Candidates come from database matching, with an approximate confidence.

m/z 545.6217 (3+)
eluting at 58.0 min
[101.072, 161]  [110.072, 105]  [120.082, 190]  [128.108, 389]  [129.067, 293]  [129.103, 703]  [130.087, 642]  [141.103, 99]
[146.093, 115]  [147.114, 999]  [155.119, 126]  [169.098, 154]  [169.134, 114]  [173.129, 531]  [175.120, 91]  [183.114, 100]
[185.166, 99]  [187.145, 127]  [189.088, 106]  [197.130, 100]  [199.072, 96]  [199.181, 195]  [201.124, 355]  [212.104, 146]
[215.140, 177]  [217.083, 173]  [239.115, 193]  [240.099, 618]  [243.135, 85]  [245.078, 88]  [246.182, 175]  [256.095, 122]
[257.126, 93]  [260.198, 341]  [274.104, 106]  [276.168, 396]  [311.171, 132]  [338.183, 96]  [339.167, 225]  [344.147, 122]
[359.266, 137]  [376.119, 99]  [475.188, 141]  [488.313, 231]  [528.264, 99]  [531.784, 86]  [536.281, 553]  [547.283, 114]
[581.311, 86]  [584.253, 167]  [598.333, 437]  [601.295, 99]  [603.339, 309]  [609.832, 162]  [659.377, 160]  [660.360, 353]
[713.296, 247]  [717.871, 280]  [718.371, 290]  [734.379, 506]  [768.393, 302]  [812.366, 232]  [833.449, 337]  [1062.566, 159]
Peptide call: VTDTGVGMTREELVK
Confidence: 99%
Molecular formula: C68H119N19O25S
Calculated monoisotopic mass: 1633.8345 Da
Protein: Endoplasmin (HSP90B1, P14625)
Species: Homo sapiens
Peaks accounted for:
[101.072, 161][unknown]  [110.072, 105][unknown]  [120.082, 190][unknown]  [128.108, 389][unknown]  [129.067, 293][unknown]  [129.103, 703][y1-H2O]  [130.087, 642][y1-NH3]  [141.103, 99][unknown]
[146.093, 115][unknown]  [147.114, 999][y1]  [155.119, 126][unknown]  [169.098, 154][unknown]  [169.134, 114][unknown]  [173.129, 531][a2]  [175.120, 91][unknown]  [183.114, 100][b2-H2O]
[185.166, 99][unknown]  [187.145, 127][unknown]  [189.088, 106][unknown]  [197.130, 100][unknown]  [199.072, 96][unknown]  [199.181, 195][unknown]  [201.124, 355][b2]  [212.104, 146][unknown]
[215.140, 177][unknown]  [217.083, 173][unknown]  [239.115, 193][unknown]  [240.099, 618][unknown]  [243.135, 85][unknown]  [245.078, 88][unknown]  [246.182, 175][y2]  [256.095, 122][internal DTG-H2O]
[257.126, 93][unknown]  [260.198, 341][unknown]  [274.104, 106][internal DTG]  [276.168, 396][unknown]  [311.171, 132][unknown]  [338.183, 96][unknown]  [339.167, 225][unknown]  [344.147, 122][unknown]
[359.266, 137][y3]  [376.119, 99][unknown]  [475.188, 141][unknown]  [488.313, 231][y4]  [528.264, 99][unknown]  [531.784, 86][y9^2+]  [536.281, 553][unknown]  [547.283, 114][unknown]
[581.311, 86][unknown]  [584.253, 167][unknown]  [598.333, 437][unknown]  [601.295, 99][unknown]  [603.339, 309][unknown]  [609.832, 162][y11^2+]  [659.377, 160][unknown]  [660.360, 353][y12^2+]
[713.296, 247][unknown]  [717.871, 280][y13^2+]  [718.371, 290][y13^2+ isotope]  [734.379, 506][unknown]  [768.393, 302][y14^2+]  [812.366, 232][unknown]  [833.449, 337][unknown]  [1062.566, 159][y9]

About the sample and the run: Derived from Homo sapiens. The experiment used HCD for fragmentation.